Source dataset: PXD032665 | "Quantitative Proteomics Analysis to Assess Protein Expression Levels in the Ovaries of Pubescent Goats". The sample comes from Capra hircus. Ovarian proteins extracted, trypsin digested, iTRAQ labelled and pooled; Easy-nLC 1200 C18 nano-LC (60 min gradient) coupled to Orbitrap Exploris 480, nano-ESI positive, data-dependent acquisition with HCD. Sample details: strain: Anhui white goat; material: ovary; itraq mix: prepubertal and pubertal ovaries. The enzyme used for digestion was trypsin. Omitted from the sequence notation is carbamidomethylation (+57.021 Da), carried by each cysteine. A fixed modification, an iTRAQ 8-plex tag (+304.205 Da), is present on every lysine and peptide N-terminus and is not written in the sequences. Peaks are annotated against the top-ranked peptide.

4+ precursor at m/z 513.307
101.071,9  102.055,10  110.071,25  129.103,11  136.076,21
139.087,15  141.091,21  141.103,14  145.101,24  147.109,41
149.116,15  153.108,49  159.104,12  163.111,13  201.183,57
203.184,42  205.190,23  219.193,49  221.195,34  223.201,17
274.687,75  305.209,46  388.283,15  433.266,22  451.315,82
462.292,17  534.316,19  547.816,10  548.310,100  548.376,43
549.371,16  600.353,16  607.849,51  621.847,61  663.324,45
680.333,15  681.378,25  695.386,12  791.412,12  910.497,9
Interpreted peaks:
m/z 101.07: Imm-Q
m/z 274.69: y2++
m/z 305.21: cleaved tag
m/z 433.27: b1+
m/z 451.32: y1+
m/z 548.31: b4++
m/z 548.38: y2+
m/z 621.85: b5++
m/z 663.32: b3+
m/z 695.39: b6++
Match: QDDKFFLPK - 0.99
Modifications: only the fixed ones | Bonds covered: 7 of 8 | Measured neutral mass: 2049.199 Da | Stretches of unproven order: none